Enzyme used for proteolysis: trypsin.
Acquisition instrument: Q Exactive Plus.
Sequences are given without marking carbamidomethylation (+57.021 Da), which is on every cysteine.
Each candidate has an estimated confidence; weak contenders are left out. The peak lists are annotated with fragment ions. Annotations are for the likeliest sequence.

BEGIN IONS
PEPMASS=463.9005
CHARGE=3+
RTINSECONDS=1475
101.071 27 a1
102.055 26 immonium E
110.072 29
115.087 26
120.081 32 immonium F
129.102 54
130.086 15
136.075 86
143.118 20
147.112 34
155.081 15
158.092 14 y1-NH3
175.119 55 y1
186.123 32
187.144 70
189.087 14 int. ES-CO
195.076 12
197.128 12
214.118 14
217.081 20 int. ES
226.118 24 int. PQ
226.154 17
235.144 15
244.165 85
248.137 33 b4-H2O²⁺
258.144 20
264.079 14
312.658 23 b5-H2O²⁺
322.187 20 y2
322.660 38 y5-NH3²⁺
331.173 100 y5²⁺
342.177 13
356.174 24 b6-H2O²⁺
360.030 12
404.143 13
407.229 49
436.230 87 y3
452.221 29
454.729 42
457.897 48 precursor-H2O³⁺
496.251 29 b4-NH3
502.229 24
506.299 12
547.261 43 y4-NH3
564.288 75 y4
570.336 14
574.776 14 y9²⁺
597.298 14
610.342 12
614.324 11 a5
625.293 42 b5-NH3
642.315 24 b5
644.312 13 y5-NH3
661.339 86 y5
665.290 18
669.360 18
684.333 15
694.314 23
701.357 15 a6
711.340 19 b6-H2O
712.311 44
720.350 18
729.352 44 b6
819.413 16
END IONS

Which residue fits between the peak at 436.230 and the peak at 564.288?
Measured gap 128.058 versus residue mass 128.059: a match to glutamine (Q).

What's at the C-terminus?
Arginine [R].

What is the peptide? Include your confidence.
QLRDESPQNFR (prob. 0.99)

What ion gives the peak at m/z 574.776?
m/z: 574.776 | Ion: y9²⁺ | Description: the last 9 residues (RDESPQNFR), charge 2+